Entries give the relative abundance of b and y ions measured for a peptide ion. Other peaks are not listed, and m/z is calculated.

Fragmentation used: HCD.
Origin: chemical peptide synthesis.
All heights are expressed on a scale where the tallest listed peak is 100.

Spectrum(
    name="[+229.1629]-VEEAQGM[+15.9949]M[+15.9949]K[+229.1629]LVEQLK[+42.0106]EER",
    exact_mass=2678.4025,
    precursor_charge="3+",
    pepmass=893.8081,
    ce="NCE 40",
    peakList={175.119: (100.0, "y1"), 304.162: (74.0, "y2"), 329.239: (78.0, "b1"), 433.204: (15.0, "y3"), 458.281: (79.0, "b2"), 587.324: (89.0, "b3"), 603.310: (19.0, "y4"), 658.361: (59.0, "b4"), 716.394: (18.0, "y5"), 771.956: (14.0, "y10++"), 786.419: (36.0, "b5"), 843.441: (32.0, "b6"), 844.452: (44.0, "y6"), 845.474: (15.0, "y11++"), 973.495: (25.0, "y7"), 1072.563: (26.0, "y8"), 1185.647: (25.0, "y9")}
)

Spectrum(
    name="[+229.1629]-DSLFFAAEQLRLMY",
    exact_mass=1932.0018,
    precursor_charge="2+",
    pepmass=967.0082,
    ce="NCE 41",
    peakList={182.081: (7.0, "y1"), 313.122: (7.0, "y2"), 345.197: (94.0, "b1"), 432.229: (88.0, "b2"), 545.313: (73.0, "b3"), 582.307: (10.0, "y4"), 692.382: (100.0, "b4"), 754.409: (15.0, "b11++"), 823.449: (20.0, "y6"), 839.450: (60.0, "b5"), 910.487: (49.0, "b6"), 981.524: (23.0, "b7"), 1023.529: (6.0, "y8"), 1094.566: (16.0, "y9"), 1110.567: (20.0, "b8"), 1238.625: (7.0, "b9"), 1241.635: (13.0, "y10"), 1388.703: (12.0, "y11"), 1588.819: (9.0, "y13")}
)

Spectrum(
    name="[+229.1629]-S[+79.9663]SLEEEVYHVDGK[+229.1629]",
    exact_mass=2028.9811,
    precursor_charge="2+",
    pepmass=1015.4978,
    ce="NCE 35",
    peakList={376.276: (12.0, "y1"), 397.169: (8.0, "b1"), 433.297: (100.0, "y2"), 548.324: (34.0, "y3"), 597.285: (3.0, "b3"), 647.393: (26.0, "y4"), 726.327: (5.0, "b4"), 784.451: (31.0, "y5"), 817.417: (1.0, "y12++"), 855.370: (4.0, "b5"), 947.515: (22.0, "y6"), 984.412: (6.0, "b6"), 1046.583: (8.0, "y7"), 1083.481: (4.0, "b7"), 1175.626: (5.0, "y8"), 1246.544: (2.0, "b8"), 1304.668: (6.0, "y9"), 1433.711: (3.0, "y10"), 1546.795: (2.0, "y11"), 1633.827: (2.0, "y12")}
)

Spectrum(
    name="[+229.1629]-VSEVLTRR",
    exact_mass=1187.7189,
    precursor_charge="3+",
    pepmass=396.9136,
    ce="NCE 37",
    peakList={175.119: (78.0, "y1"), 216.638: (2.0, "y3++"), 273.180: (6.0, "y4++"), 322.714: (17.0, "y5++"), 329.239: (24.0, "b1"), 331.220: (4.0, "y2"), 416.271: (38.0, "b2"), 430.751: (15.0, "y7++"), 432.268: (10.0, "y3"), 507.811: (3.0, "b7++"), 545.313: (100.0, "b3"), 644.382: (31.0, "b4"), 757.466: (6.0, "b5"), 860.495: (8.0, "y7")}
)

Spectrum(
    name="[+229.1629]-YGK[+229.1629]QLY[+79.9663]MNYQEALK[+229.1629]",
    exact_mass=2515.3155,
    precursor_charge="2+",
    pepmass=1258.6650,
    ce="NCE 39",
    peakList={376.276: (100.0, "y1"), 393.234: (15.0, "b1"), 450.255: (9.0, "b2"), 489.360: (44.0, "y2"), 560.397: (53.0, "y3"), 689.440: (22.0, "y4"), 768.888: (9.0, "b8++"), 807.513: (27.0, "b3"), 817.498: (14.0, "y5"), 850.420: (5.0, "b9++"), 914.449: (7.0, "b10++"), 935.571: (30.0, "b4"), 978.970: (7.0, "b11++"), 980.561: (13.0, "y6"), 1014.489: (6.0, "b12++"), 1034.041: (2.0, "y12++"), 1048.656: (16.0, "b5"), 1062.552: (4.0, "y13++"), 1094.604: (9.0, "y7"), 1225.645: (8.0, "y8"), 1291.685: (4.0, "b6"), 1536.769: (2.0, "b8")}
)

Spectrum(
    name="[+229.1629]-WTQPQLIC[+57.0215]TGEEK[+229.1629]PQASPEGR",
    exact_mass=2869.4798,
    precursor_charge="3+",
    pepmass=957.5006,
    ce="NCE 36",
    peakList={175.119: (33.0, "y1"), 232.140: (44.0, "y2"), 416.250: (46.0, "b1"), 458.236: (25.0, "y4"), 517.297: (42.0, "b2"), 545.268: (18.0, "y5"), 599.841: (22.0, "y9++"), 616.305: (13.0, "y6"), 645.356: (100.0, "b3"), 664.362: (12.0, "y10++"), 742.409: (5.0, "b4"), 744.363: (7.0, "y7"), 757.394: (12.0, "y12++"), 807.918: (10.0, "y13++"), 841.416: (78.0, "y8"), 870.467: (42.0, "b5"), 887.933: (17.0, "y14++"), 944.475: (8.0, "y15++"), 983.551: (29.0, "b6"), 1001.017: (11.0, "y16++"), 1015.543: (24.0, "b13++"), 1065.047: (5.0, "y17++"), 1096.635: (19.0, "b7"), 1113.573: (63.0, "y18++"), 1163.617: (8.0, "b16++"), 1177.602: (6.0, "y19++"), 1198.674: (16.0, "y9"), 1207.133: (11.0, "b17++"), 1228.126: (17.0, "y20++"), 1256.666: (7.0, "b8"), 1320.181: (9.0, "b19++"), 1327.717: (11.0, "y10"), 1348.691: (16.0, "b20++"), 1513.781: (12.0, "y12"), 1614.828: (10.0, "y13"), 1774.859: (13.0, "y14")}
)

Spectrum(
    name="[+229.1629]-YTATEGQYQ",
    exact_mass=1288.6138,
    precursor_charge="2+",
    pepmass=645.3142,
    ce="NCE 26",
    peakList={147.076: (29.0, "y1"), 310.140: (38.0, "y2"), 393.234: (2.0, "b1"), 494.281: (2.0, "b2"), 495.220: (1.0, "y4"), 565.318: (7.0, "b3"), 666.366: (14.0, "b4"), 795.409: (28.0, "b5"), 852.430: (12.0, "b6"), 980.489: (100.0, "b7"), 1143.552: (39.0, "b8")}
)

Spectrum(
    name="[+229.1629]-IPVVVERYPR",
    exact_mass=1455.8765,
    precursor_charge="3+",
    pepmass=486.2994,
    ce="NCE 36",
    peakList={175.119: (20.0, "y1"), 272.172: (10.0, "y2"), 296.172: (21.0, "y4++"), 343.254: (64.0, "b1"), 360.693: (1.0, "y5++"), 410.227: (2.0, "y6++"), 435.235: (11.0, "y3"), 440.307: (4.0, "b2"), 459.761: (4.0, "y7++"), 509.296: (3.0, "y8++"), 511.832: (10.0, "b7++"), 539.375: (57.0, "b3"), 557.822: (100.0, "y9++"), 591.336: (4.0, "y4"), 593.363: (4.0, "b8++"), 638.444: (31.0, "b4"), 641.890: (5.0, "b9++"), 720.379: (3.0, "y5"), 737.512: (5.0, "b5"), 819.447: (5.0, "y6"), 866.555: (5.0, "b6"), 918.516: (4.0, "y7"), 1017.584: (1.0, "y8"), 1114.637: (5.0, "y9")}
)

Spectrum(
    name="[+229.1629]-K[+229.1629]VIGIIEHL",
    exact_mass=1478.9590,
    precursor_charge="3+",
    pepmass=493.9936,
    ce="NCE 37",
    peakList={132.102: (2.0, "y1"), 269.161: (24.0, "y2"), 294.218: (6.0, "b1++"), 343.752: (9.0, "b2++"), 398.203: (3.0, "y3"), 400.294: (13.0, "b3++"), 428.805: (67.0, "b4++"), 485.347: (100.0, "b5++"), 541.889: (53.0, "b6++"), 587.428: (2.0, "b1"), 606.410: (54.0, "b7++"), 686.497: (1.0, "b2"), 856.602: (4.0, "b4"), 969.686: (6.0, "b5"), 1082.770: (1.0, "b6")}
)

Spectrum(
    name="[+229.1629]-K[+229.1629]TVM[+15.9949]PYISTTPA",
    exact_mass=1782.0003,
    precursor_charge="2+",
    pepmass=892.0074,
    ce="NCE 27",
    peakList={187.108: (82.4, "y2"), 288.155: (17.7, "y3"), 476.235: (2.4, "y5"), 587.428: (5.9, "b1"), 589.319: (1.2, "y6"), 597.852: (50.6, "b6++"), 654.393: (96.5, "b7++"), 697.910: (49.4, "b8++"), 748.433: (41.2, "b9++"), 787.544: (8.2, "b3"), 798.957: (100.0, "b10++"), 847.484: (3.5, "b11++"), 849.435: (2.4, "y8"), 934.580: (20.0, "b4"), 1194.696: (7.1, "b6"), 1307.780: (10.6, "b7"), 1394.812: (4.7, "b8"), 1495.859: (3.5, "b9"), 1596.907: (7.1, "b10")}
)

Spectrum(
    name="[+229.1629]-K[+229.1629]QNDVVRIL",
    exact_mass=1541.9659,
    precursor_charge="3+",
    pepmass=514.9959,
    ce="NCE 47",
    peakList={132.102: (3.0, "y1"), 245.186: (3.0, "y2"), 294.218: (7.0, "b1++"), 358.247: (7.0, "b2++"), 401.287: (6.0, "y3"), 415.268: (8.0, "b3++"), 472.782: (100.0, "b4++"), 500.355: (5.0, "y4"), 522.316: (13.0, "b5++"), 571.850: (9.0, "b6++"), 587.428: (1.0, "b1"), 599.424: (17.0, "y5"), 714.451: (2.0, "y6"), 828.494: (2.0, "y7"), 944.557: (2.0, "b4"), 956.552: (2.0, "y8")}
)

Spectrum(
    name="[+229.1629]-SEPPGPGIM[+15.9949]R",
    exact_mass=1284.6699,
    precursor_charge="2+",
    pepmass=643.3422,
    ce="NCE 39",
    peakList={175.119: (25.0, "y1"), 317.202: (25.0, "b1"), 446.245: (100.0, "b2"), 543.298: (12.5, "b3"), 697.372: (18.8, "b5"), 840.440: (12.5, "y8"), 851.446: (12.5, "b7"), 964.530: (6.2, "b8")}
)

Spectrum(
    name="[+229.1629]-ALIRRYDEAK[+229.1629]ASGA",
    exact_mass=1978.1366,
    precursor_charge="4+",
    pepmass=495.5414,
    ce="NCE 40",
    peakList={147.076: (19.0, "y2"), 234.108: (6.0, "y3"), 280.531: (7.0, "b5+++"), 301.207: (6.0, "b1"), 342.242: (2.0, "b4++"), 373.228: (100.0, "b7+++"), 414.291: (10.0, "b2"), 416.242: (11.0, "b8+++"), 420.292: (2.0, "b5++"), 439.921: (3.0, "b9+++"), 501.824: (3.0, "b6++"), 527.375: (4.0, "b3"), 559.007: (3.0, "b10+++"), 559.338: (22.0, "b7++"), 582.686: (4.0, "b11+++"), 611.696: (2.0, "b12+++"), 623.859: (3.0, "b8++"), 630.704: (2.0, "b13+++"), 659.377: (8.0, "b9++"), 662.403: (6.0, "y5"), 733.441: (5.0, "y6"), 862.483: (11.0, "y7")}
)